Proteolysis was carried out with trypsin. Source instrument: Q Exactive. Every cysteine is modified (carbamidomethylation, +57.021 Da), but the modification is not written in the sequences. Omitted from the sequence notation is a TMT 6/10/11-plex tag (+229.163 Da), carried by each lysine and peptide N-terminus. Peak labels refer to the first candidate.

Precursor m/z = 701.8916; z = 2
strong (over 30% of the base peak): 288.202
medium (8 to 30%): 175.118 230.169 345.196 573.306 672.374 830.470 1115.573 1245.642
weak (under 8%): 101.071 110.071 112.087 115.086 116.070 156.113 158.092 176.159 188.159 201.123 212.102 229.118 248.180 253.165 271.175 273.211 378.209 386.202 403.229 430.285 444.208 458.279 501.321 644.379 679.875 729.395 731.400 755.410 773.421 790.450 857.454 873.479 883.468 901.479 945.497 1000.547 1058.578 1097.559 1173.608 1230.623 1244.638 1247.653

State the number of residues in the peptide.
A total of 10 residues.

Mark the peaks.
175.118 is y1, 288.202 is y2, 403.229 is y3, 731.400 is y6, 830.470 is y7, 945.497 is y8, 1058.578 is y9, 345.196 is b1, 458.279 is b2, 573.306 is b3, 672.374 is b4, 773.421 is b5, 901.479 is b6, 1000.547 is b7, 1115.573 is b8, 158.092 is y1-NH3, 271.175 is y2-NH3, 386.202 is y3-NH3, 755.410 is b5-H2O, 883.468 is b6-H2O, 1097.559 is b8-H2O, 430.285 is a2, 644.379 is a4, 873.479 is a6, 201.123 is VT internal, 229.118 is ID internal, 444.208 is DVTQ internal, 101.071 is Imm-Q, 112.087 is Imm-R-NH3, 230.169 is cleaved tag

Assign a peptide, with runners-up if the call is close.
DIDVTQVDIR
Certainty: almost certain, 99%

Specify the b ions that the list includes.
b1, b2, b3, b4, b5, b6, b7 and b8.

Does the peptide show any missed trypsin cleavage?
Missed cleavages: none.

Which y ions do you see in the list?
y1, y2, y3, y6, y7, y8 and y9.